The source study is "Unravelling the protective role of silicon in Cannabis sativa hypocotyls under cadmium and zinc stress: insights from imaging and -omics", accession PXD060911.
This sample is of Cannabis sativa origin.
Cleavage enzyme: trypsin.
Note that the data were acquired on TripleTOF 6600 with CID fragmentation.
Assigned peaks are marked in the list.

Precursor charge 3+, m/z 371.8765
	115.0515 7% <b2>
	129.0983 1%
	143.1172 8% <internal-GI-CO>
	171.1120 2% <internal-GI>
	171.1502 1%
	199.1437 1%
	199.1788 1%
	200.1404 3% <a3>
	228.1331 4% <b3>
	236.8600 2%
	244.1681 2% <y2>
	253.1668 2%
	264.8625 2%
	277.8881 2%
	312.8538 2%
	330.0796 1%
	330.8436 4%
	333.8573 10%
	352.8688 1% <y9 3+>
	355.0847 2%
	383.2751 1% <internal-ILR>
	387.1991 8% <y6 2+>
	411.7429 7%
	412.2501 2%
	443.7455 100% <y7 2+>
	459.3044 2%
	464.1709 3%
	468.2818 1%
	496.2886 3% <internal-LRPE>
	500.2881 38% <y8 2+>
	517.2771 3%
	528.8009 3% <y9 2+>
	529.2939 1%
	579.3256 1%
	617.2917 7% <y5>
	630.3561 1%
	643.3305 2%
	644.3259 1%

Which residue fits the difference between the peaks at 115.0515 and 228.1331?
The gap equals 113.0816 and corresponds to leucine or isoleucine (L/I), which has a residue mass of 113.0841.

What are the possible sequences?
GGILRPEM(ox)PK
Chance of being right: 99%
Other contenders: none in contention